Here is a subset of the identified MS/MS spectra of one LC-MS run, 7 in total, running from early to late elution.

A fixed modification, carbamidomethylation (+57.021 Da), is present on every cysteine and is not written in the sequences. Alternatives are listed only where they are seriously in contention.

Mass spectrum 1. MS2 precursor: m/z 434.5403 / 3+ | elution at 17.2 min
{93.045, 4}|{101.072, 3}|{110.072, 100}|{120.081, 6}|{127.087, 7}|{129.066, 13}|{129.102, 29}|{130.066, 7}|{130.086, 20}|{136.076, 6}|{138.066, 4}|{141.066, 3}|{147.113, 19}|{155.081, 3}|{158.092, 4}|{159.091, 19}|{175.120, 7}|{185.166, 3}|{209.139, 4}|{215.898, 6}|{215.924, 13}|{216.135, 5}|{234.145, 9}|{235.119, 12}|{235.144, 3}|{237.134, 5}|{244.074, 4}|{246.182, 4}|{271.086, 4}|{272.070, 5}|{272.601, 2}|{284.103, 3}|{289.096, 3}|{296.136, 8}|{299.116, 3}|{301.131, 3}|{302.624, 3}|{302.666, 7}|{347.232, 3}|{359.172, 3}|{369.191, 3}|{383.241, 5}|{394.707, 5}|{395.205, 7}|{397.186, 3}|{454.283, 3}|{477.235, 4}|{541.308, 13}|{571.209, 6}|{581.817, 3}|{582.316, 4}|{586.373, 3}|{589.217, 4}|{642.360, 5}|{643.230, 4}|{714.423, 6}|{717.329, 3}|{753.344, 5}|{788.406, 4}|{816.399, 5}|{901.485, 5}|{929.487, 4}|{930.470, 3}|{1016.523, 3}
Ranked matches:
#1 QCWNATSAHVK (prob. 0.99)
Mass error: +0.6 ppm | Protein: Dystrophins A:C:F:G:H (EmuJ_000067800, A0A087VXD5)
Annotated peaks: 101.072 = a1, 110.072 = immonium H, 129.102 = y1-H2O, 130.086 = y1-NH3, 147.113 = y1, 159.091 = immonium W, 209.139 = int(HV-CO), 237.134 = int(HV), 246.182 = y2, 271.086 = b2-H2O, 272.070 = b2-NH3, 289.096 = b2, 296.136 = int(SAH), 301.131 = int(WN), 383.241 = y3, 395.205 = int(SAHV), 397.186 = int(TSAH), 454.283 = y4, 541.308 = y5, 571.209 = b4-H2O, 589.217 = b4, 642.360 = y6, 643.230 = b5-NH3

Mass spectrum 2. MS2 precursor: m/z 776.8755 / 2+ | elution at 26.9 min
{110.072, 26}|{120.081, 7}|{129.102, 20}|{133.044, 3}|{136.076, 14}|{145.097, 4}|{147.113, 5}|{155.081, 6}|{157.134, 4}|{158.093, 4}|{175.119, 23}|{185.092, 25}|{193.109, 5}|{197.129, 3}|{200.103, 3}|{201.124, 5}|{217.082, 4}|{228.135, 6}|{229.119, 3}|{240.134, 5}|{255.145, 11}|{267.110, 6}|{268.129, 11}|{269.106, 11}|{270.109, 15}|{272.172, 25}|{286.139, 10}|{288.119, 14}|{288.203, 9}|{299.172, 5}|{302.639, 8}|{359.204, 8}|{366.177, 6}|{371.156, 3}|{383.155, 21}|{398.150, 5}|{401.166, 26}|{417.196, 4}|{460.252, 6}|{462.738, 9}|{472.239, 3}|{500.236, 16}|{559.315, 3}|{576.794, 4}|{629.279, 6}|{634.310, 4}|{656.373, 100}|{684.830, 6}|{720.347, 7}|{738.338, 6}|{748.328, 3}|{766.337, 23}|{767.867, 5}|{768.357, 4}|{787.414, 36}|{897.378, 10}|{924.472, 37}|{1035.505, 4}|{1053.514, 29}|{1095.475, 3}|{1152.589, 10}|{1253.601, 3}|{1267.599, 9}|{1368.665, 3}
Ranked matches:
#1 (+42.01)-AATDVEHMPVTSPR (prob. 0.99)
Mass error: +0.8 ppm | Protein: 26S proteasome regulatory subunit 8 (EmuJ_001187600, A0A068Y0N0)
Annotated peaks: 110.072 = immonium H, 158.093 = y1-NH3, 175.119 = y1, 185.092 = b2, 197.129 = int(PV), 201.124 = int(VT), 217.082 = int(TD), 229.119 = int(VE), 255.145 = y2-NH3, 267.110 = int(EH), 268.129 = b3-H2O, 269.106 = int(HM), 270.109 = int(ATD-H2O), 272.172 = y2, 286.139 = b3, 288.119 = int(ATD), 359.204 = y3, 366.177 = int(VEH), 383.155 = b4-H2O, 398.150 = int(EHM), 401.166 = b4, 460.252 = y4, 462.738 = y8 2+, 472.239 = a5, 500.236 = b5, 559.315 = y5, 576.794 = y10 2+, 629.279 = b6, 634.310 = y11 2+, 656.373 = y6, 684.830 = y12 2+, 720.347 = y13 2+, 738.338 = a7, 748.328 = b7-H2O, 766.337 = b7, 767.867 = precursor-H2O 2+, 768.357 = precursor-NH3 2+, 787.414 = y7, 897.378 = b8, 924.472 = y8, 1035.505 = y9-H2O, 1053.514 = y9, 1152.589 = y10, 1267.599 = y11, 1368.665 = y12

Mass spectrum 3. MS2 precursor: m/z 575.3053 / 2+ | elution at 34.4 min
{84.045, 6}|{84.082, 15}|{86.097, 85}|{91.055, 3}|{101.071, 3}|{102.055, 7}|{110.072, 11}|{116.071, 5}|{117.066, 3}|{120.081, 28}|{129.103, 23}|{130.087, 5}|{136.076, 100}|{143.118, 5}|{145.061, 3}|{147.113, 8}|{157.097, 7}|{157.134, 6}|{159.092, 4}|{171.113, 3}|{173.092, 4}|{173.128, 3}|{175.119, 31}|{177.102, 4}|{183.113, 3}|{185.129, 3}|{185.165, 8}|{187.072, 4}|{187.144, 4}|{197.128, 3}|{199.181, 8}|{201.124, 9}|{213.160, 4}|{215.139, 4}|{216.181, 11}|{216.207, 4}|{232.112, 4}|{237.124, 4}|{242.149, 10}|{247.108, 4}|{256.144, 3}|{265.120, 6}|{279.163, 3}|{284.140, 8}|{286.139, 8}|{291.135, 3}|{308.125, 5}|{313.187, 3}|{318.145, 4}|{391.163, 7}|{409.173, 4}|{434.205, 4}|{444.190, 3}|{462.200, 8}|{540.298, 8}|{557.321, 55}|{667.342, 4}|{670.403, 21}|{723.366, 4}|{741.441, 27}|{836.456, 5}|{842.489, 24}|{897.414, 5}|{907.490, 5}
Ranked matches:
#1 SGYTALPWVR (prob. 0.99)
Mass error: -1.6 ppm | Protein: Clathrin coat assembly protein ap 1 (EmuJ_000044900, A0A087VWU2)
Annotated peaks: 86.097 = immonium L/I, 117.066 = a2, 136.076 = immonium Y, 145.061 = b2, 157.134 = int(AL-CO), 159.092 = immonium W, 173.092 = int(TA), 175.119 = y1, 185.129 = int(AL), 237.124 = int(YT-CO), 247.108 = int(YT-H2O), 256.144 = int(PW-CO), 265.120 = int(YT), 284.140 = int(PW), 308.125 = b3, 391.163 = b4-H2O, 409.173 = b4, 462.200 = b5-H2O, 540.298 = y4-NH3, 557.321 = y4, 670.403 = y5, 741.441 = y6, 842.489 = y7

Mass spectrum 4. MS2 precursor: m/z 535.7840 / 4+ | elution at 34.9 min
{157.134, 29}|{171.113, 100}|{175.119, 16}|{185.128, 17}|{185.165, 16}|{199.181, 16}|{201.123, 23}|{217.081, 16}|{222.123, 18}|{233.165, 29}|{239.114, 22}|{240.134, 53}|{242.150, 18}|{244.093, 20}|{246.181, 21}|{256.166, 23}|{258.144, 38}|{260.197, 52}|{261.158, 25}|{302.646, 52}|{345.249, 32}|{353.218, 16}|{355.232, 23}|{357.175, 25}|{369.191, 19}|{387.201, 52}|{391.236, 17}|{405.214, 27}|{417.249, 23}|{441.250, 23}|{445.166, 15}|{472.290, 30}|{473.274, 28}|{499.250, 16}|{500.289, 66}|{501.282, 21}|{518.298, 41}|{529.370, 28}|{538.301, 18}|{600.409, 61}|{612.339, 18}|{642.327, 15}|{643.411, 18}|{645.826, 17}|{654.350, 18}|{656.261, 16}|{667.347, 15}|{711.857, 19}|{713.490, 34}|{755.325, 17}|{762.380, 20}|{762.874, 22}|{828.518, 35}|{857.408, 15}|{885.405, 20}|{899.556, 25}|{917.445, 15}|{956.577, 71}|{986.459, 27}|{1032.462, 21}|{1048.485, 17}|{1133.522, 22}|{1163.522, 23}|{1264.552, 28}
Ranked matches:
#1 EKFLVTDQQRIDEFMIK (prob. 0.99)
Mass error: +1.6 ppm | Protein: Enolase (EmuJ_000514200, A0A068Y6F2)
Annotated peaks: 240.134 = b2-H2O, 258.144 = b2, 260.197 = y2, 387.201 = b3-H2O, 391.236 = y3, 405.214 = b3, 500.289 = b4-H2O, 518.298 = b4, 538.301 = y4, 645.826 = y10-NH3 2+, 654.350 = y10 2+, 667.347 = y5, 711.857 = y11 2+, 762.380 = y12 2+

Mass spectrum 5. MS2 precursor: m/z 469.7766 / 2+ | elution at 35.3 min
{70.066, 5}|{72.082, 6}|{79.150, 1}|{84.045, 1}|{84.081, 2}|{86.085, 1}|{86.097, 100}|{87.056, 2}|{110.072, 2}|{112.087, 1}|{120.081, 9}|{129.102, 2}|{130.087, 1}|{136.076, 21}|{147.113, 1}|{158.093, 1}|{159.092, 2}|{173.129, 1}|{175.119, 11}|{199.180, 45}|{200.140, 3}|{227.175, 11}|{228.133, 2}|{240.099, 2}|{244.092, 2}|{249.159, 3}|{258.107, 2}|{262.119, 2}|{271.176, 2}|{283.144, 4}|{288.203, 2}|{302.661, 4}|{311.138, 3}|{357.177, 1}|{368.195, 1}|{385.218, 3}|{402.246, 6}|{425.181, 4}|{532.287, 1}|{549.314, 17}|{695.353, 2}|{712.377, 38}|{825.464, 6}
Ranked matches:
#1 LLYFNIR (prob. 0.99)
Mass error: +0.1 ppm | Protein: Prostaglandin H2 D isomerase (EmuJ_000459050, A0A068Y500)
Annotated peaks: 86.097 = immonium L/I, 87.056 = immonium N, 112.087 = immonium R-NH3, 120.081 = immonium F, 136.076 = immonium Y, 158.093 = y1-NH3, 175.119 = y1, 199.180 = a2, 200.140 = int(NI-CO), 227.175 = b2, 228.133 = int(NI), 262.119 = int(FN), 271.176 = y2-NH3, 283.144 = int(YF-CO), 288.203 = y2, 311.138 = int(YF), 385.218 = y3-NH3, 402.246 = y3, 425.181 = int(YFN), 532.287 = y4-NH3, 549.314 = y4, 695.353 = y5-NH3, 712.377 = y5, 825.464 = y6

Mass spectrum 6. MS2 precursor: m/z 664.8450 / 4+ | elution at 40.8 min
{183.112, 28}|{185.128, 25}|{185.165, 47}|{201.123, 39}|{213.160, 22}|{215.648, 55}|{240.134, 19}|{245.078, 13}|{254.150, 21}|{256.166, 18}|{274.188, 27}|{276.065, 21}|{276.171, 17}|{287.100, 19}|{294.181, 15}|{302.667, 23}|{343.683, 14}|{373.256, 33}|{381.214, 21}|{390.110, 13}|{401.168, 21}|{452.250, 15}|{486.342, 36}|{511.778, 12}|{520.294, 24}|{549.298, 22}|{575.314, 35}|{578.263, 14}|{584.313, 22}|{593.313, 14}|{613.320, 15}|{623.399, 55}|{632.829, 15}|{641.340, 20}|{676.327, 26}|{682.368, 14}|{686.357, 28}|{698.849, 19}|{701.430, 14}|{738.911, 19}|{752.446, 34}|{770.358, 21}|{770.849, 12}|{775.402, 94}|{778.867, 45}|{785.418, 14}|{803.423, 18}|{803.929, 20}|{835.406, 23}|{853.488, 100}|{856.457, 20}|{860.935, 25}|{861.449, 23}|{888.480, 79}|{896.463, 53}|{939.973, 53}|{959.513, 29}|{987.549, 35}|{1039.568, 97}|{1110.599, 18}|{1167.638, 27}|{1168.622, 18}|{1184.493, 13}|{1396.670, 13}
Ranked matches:
#1 FKVGDEVIVLCDNGAWTEHLVVR (prob. 0.99)
Mass error: +1.1 ppm | Protein: Synaptic vesicle membrane protein VAT 1 (EmuJ_000935200, A0A068YH49)
Annotated peaks: 185.165 = int(VI-CO), 213.160 = int(VI), 245.078 = int(DE), 274.188 = y2, 276.065 = int(CD), 276.171 = b2, 287.100 = int(DNG), 373.256 = y3, 390.110 = int(CDN), 401.168 = int(VGDE), 486.342 = y4, 511.778 = y8-NH3 2+, 520.294 = y8 2+, 575.314 = y10-H2O 2+, 584.313 = y10 2+, 623.399 = y5, 632.829 = y11-NH3 2+, 641.340 = y11 2+, 676.327 = b6, 698.849 = y12 2+, 752.446 = y6, 770.358 = y13-NH3 2+, 775.402 = b7, 778.867 = y13 2+, 835.406 = y14 2+, 853.488 = y7, 888.480 = b8, 987.549 = b9, 1039.568 = y8, 1110.599 = y9, 1167.638 = y10, 1396.670 = y12

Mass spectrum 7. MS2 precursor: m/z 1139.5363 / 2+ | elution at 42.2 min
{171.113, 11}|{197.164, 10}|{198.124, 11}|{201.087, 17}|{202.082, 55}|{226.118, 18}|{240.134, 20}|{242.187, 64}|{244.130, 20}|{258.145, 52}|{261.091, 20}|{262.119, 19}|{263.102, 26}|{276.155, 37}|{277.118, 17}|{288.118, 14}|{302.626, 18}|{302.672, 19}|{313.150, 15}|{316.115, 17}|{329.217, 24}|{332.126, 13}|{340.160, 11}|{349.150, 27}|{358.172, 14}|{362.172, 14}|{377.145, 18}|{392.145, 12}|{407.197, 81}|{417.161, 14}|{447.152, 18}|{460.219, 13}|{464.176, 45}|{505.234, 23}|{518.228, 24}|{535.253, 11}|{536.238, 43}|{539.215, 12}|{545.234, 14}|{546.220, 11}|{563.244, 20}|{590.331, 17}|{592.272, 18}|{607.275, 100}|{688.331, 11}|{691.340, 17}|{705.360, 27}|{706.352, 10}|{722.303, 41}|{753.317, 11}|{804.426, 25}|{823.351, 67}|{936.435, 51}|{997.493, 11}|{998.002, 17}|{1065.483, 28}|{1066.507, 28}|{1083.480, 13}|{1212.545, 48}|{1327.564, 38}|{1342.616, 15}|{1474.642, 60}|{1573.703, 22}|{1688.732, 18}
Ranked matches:
#1 IKSNFDVFDFELTDAEMEK (prob. 0.99)
Mass error: +3.0 ppm | Protein: Aldo keto reductase family 1 member B4 (EmuJ_000156400, A0A087VZW9)
Annotated peaks: 201.087 = int(AE), 202.082 = int(SN), 242.187 = b2, 258.145 = y2-H2O, 261.091 = int(EM), 262.119 = int(NF), 263.102 = int(FD), 276.155 = y2, 277.118 = int(FE), 288.118 = int(TDA), 316.115 = int(DAE), 329.217 = b3, 332.126 = int(AEM), 349.150 = int(SNF), 362.172 = int(FDV), 377.145 = int(NFD), 392.145 = int(DFE), 407.197 = y3, 417.161 = int(TDAE), 447.152 = int(DAEM), 464.176 = int(SNFD), 518.228 = y4-H2O, 536.238 = y4, 539.215 = int(FDFE), 590.331 = b5, 607.275 = y5, 688.331 = b6-NH3, 705.360 = b6, 722.303 = y6, 804.426 = b7, 823.351 = y7, 936.435 = y8, 1065.483 = y9, 1212.545 = y10, 1327.564 = y11, 1342.616 = b11, 1474.642 = y12, 1573.703 = y13, 1688.732 = y14

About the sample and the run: Source organism: Echinococcus multilocularis. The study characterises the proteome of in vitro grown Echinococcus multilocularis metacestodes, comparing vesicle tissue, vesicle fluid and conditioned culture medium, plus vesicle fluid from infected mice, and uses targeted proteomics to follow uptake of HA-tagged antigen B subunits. Experimental condition: material: metacestode vesicle tissue; method: nanoLC C18, Q Exactive, data-dependent label-free. Enzymatic digestion was performed using trypsin. Precursor fragmentation: HCD.